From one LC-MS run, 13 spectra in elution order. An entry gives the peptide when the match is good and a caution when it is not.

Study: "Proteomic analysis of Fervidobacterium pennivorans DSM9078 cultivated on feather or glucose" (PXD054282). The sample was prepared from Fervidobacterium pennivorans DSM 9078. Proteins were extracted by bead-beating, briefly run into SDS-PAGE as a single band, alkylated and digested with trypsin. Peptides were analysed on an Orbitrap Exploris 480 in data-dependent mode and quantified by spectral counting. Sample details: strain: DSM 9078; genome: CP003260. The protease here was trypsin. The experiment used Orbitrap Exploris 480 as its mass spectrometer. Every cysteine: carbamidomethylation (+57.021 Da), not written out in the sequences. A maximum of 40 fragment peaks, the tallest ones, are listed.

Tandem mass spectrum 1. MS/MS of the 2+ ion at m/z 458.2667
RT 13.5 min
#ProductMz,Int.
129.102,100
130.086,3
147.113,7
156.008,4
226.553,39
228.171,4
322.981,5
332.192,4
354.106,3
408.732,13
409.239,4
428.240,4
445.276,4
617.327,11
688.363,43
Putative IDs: {"VKAGDLNAK": 0.99}
Peak annotations: y1-H2O+ 129.102, y1-NH3+ 130.086, y1+ 147.113, b2+ 228.171, y3+ 332.192, y8++ 408.732, y4+ 445.276, y6+ 617.327, y7+ 688.363

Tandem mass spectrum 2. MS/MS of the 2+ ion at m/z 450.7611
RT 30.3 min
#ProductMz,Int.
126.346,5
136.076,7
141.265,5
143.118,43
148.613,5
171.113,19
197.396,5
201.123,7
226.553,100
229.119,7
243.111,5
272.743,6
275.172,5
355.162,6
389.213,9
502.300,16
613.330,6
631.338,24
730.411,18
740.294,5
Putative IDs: {"GLVEINQK": 0.99}
Peak annotations: a2+ 143.118, b2+ 171.113, internal-VE-CO 201.123, internal-VE 229.119, internal-NQ 243.111, y2+ 275.172, y3+ 389.213, y4+ 502.300, y5-H2O+ 613.330, y5+ 631.338, y6+ 730.411

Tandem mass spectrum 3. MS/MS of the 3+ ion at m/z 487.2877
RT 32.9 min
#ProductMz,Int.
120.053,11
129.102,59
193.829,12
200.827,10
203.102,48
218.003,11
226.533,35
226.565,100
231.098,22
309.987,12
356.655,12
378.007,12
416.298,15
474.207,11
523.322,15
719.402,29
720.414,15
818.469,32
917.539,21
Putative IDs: {"TEAIKVVSSELKR": 0.99}
Peak annotations: a2+ 203.102, b2+ 231.098, y3+ 416.298, y9++ 523.322, y6+ 719.402, y7+ 818.469, y8+ 917.539

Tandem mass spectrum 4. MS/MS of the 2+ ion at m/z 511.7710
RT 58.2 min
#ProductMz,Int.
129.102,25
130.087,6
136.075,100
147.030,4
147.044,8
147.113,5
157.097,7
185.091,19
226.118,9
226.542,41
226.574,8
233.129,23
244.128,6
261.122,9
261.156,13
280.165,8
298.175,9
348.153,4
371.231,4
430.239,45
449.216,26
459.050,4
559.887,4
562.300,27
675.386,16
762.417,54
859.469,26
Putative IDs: {"YPSLLGMNK": 0.99}
Peak annotations: y1-H2O+ 129.102, y1-NH3+ 130.087, Imm-Y 136.075, y1+ 147.113, internal-PS-CO 157.097, internal-PS 185.091, a2+ 233.129, y2-NH3+ 244.128, b2+ 261.122, y2+ 261.156, internal-PSL-H2O 280.165, internal-PSL 298.175, b3+ 348.153, internal-SLLG 371.231, y8++ 430.239, y4+ 449.216, y5+ 562.300, y6+ 675.386, y7+ 762.417, y8+ 859.469

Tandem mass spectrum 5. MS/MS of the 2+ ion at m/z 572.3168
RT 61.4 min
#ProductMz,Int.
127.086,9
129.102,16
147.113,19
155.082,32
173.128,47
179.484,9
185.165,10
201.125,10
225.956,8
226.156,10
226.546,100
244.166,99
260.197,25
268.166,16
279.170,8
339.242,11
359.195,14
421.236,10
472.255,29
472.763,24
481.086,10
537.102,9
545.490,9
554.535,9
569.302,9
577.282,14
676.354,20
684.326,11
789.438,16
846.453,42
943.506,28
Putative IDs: {"SIPGLVSDDLK": 0.99}
Peak annotations: y1-H2O+ 129.102, y1+ 147.113, a2+ 173.128, b2+ 201.125, y2+ 260.197, internal-IPG 268.166, y9++ 472.255, y5+ 577.282, y6+ 676.354, y7+ 789.438, y8+ 846.453, y9+ 943.506

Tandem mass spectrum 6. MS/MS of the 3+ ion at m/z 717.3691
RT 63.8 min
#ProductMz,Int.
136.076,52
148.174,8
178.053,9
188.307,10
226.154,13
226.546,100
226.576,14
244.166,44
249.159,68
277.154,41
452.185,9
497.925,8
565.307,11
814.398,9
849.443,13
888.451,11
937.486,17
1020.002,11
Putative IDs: {"IYVFAADHGVVEQGVSAYPK": 0.90}
Peak annotations: Imm-Y 136.076, y2-H2O+ 226.154, y2+ 244.166, a2+ 249.159, b2+ 277.154, y5+ 565.307, y16++ 814.398, y8+ 849.443, y18++ 937.486

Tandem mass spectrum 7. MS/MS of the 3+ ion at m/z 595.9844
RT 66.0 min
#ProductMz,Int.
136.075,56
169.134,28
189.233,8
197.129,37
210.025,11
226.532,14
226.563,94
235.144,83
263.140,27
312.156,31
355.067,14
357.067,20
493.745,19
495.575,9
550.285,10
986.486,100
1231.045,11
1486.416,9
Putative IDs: {"YVIDPVIPENLRDDK": 0.60}
Peak annotations: Imm-Y 136.075, internal-PV-CO 169.134, internal-PV 197.129, a2+ 235.144, b2+ 263.140, internal-DPV 312.156, y8++ 493.745, y9++ 550.285, y8+ 986.486

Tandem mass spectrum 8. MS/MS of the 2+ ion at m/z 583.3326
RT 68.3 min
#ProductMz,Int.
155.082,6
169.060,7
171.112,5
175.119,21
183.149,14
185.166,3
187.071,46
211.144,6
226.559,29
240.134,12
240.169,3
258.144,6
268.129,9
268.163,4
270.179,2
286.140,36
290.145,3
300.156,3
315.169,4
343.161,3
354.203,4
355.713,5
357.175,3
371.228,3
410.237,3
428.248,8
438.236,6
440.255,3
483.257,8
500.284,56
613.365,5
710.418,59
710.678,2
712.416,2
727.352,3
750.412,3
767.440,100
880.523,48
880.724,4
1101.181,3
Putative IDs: {"EGVLGPIPIDR": 0.99}
Peak annotations: internal-GP 155.082, b2-H2O+ 169.060, internal-LG 171.112, y1+ 175.119, internal-PI-CO 183.149, b2+ 187.071, internal-PI 211.144, a3+ 258.144, b3-H2O+ 268.129, internal-GVL 270.179, b3+ 286.140, y2+ 290.145, y6++ 355.713, b5-H2O+ 438.236, y4-NH3+ 483.257, y4+ 500.284, y5+ 613.365, y6+ 710.418, y7-NH3+ 750.412, y7+ 767.440, y8+ 880.523

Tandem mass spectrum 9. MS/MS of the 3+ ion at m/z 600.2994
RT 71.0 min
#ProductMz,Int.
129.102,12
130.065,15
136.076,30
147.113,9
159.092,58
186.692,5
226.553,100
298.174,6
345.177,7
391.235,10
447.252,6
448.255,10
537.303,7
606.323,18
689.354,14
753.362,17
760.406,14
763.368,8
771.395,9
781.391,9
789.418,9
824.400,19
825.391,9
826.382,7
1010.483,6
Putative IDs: {"EKSPLYAWAM[Oxidation]GTGPFK": 0.99}
Peak annotations: y1-H2O+ 129.102, Imm-Y 136.076, y1+ 147.113, Imm-W 159.092, b3+ 345.177, y3+ 391.235, y4+ 448.255, b5-H2O+ 537.303, y6+ 606.323, y7+ 753.362, y8-CH4SO+ 760.406, b7+ 789.418, y8+ 824.400, y9+ 1010.483

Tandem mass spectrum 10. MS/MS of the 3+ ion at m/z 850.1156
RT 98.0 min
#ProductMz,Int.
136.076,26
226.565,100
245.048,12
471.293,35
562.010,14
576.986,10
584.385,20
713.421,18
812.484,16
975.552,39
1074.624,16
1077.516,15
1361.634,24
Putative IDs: {"VGVSNYAQEQLGDIVYVELPAVGK": 0.90}
Peak annotations: Imm-Y 136.076, y5+ 471.293, y6+ 584.385, y7+ 713.421, y8+ 812.484, y9+ 975.552, y10+ 1074.624, b13+ 1361.634

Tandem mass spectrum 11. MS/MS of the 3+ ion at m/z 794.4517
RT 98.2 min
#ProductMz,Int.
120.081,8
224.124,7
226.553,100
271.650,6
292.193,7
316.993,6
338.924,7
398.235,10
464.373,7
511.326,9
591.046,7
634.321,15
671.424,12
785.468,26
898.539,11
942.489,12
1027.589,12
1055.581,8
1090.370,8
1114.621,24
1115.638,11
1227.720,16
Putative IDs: {"VAVQLGTTGDLVISEINGIQVVR": 0.90}
Peak annotations: b4+ 398.235, b5+ 511.326, y6+ 671.424, y7+ 785.468, y8+ 898.539, b10+ 942.489, y9+ 1027.589, b11+ 1055.581, y10+ 1114.621, y11+ 1227.720

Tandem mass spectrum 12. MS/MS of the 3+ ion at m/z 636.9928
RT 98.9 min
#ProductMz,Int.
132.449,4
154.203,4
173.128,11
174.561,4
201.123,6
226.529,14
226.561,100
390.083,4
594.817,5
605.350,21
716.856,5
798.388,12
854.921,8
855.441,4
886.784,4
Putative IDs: {"SLIYEDIMEALWNRR": 0.90}
Peak annotations: a2+ 173.128, b2+ 201.123, y9++ 594.817, y11++ 716.856, y12++ 798.388, y13++ 854.921

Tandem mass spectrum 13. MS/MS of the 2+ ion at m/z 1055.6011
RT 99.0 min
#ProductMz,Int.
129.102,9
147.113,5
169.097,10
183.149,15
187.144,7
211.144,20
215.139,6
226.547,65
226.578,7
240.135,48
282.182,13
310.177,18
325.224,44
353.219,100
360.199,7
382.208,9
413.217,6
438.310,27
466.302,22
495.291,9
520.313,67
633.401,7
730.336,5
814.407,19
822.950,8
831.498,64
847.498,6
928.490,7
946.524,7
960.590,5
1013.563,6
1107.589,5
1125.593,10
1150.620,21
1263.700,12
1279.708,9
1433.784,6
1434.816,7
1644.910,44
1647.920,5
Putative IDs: {"IPAALPNGLLGFDPTLPLYK": 0.99}
Peak annotations: y1-H2O+ 129.102, y1+ 147.113, internal-PA 169.097, a2+ 183.149, internal-TL-CO 187.144, b2+ 211.144, internal-TL 215.139, internal-PAA 240.135, b3+ 282.182, y2+ 310.177, a4+ 325.224, b4+ 353.219, internal-LPNG 382.208, a5+ 438.310, b5+ 466.302, internal-PNGLL 495.291, y4+ 520.313, y5+ 633.401, y15++ 822.950, y7+ 831.498, b9+ 847.498, y8+ 946.524, b10+ 960.590, y10+ 1150.620, y11+ 1263.700, b13+ 1279.708, y15+ 1644.910